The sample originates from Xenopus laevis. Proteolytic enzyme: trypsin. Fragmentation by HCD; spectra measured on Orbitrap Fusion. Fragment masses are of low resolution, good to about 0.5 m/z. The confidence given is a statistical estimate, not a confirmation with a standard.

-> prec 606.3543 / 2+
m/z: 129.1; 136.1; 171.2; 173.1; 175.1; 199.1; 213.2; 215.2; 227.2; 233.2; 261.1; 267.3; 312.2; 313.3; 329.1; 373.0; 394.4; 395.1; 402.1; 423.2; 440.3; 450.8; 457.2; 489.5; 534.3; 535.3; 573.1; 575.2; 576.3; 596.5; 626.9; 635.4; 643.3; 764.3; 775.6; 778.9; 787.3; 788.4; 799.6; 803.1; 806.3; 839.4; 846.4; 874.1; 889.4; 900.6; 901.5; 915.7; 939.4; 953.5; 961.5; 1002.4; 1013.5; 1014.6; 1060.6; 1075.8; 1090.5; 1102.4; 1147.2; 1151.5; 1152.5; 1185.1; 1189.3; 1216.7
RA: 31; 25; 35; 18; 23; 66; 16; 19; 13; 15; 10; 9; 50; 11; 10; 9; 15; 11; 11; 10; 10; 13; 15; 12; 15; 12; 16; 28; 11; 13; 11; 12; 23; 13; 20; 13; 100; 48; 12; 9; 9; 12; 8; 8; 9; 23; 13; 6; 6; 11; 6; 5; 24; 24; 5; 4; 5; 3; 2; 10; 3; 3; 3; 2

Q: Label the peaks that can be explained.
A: 171.2 -> a2; 175.1 -> y1; 199.1 -> b2; 312.2 -> b3; 394.4 -> y7^2; 450.8 -> y8^2; 575.2 -> y5; 576.3 -> y5 isotope; 787.3 -> y7; 788.4 -> y7 isotope; 900.6 -> y8; 901.5 -> y8 isotope; 1013.5 -> y9

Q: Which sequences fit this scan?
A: VVLLPDSALER
Confidence in the match: secure

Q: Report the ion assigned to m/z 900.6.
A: The signal at m/z 900.6 corresponds to y8, namely the last 8 residues (LPDSALER), charge 1+.

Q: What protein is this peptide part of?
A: YLP motif-containing protein 1 (ylpm1.L, A0A1L8F978), residues 2227 to 2237.